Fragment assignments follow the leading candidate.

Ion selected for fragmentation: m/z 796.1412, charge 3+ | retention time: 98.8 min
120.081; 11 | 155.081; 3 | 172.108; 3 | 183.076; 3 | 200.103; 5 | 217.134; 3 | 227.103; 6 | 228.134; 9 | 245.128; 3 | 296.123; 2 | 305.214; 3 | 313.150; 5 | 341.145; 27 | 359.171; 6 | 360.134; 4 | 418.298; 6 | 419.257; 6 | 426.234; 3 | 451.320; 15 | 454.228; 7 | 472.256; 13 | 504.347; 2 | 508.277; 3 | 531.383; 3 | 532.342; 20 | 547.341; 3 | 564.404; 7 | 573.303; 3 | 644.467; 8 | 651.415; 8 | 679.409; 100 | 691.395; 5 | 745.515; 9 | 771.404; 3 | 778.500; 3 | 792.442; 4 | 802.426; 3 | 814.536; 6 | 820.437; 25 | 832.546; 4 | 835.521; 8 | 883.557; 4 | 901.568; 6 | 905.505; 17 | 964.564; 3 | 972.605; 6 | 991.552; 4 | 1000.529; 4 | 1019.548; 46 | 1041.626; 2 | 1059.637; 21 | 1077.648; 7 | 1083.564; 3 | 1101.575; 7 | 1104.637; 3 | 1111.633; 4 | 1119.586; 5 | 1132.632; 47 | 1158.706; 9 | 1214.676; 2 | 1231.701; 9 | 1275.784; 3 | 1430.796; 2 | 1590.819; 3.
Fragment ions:
mz,ion
120.081,imm F
305.214,whole tag
418.298,b1
451.320,y1
531.383,b2
564.404,y2
644.467,b3
745.515,b4
778.500,y4
814.536,b5-H2O
832.546,b5
835.521,y5
901.568,b6-H2O
964.564,y6
972.605,b7-H2O
1059.637,b8-H2O
1077.648,b8
1111.633,y7
1158.706,b9-H2O
1275.784,b10
ID: [TMTpro]-LILTSSASVVFEGVDIK[TMTpro]
Reliability: 99%
Modified residues: a TMTpro tag on the N-terminus and a TMTpro tag on K17; Elemental formula: C97[13C]14H186N20[15N]4O32; Calculated mass: 2385.4016 Da; Bonds covered: 12 of 16; Organism: Rattus norvegicus; Stretches of unproven order: S6-S8, V14-D15

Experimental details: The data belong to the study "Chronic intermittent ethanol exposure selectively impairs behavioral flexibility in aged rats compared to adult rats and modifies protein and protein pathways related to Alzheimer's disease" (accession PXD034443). The sample derives from Rattus norvegicus. Sample details: material: hippocampus; time: aged (70 weeks old at start); tmt mix: ethanol gavage and water gavage rats; fraction: 15. Proteins were proteolysed with trypsin. Data acquired on Q Exactive HF.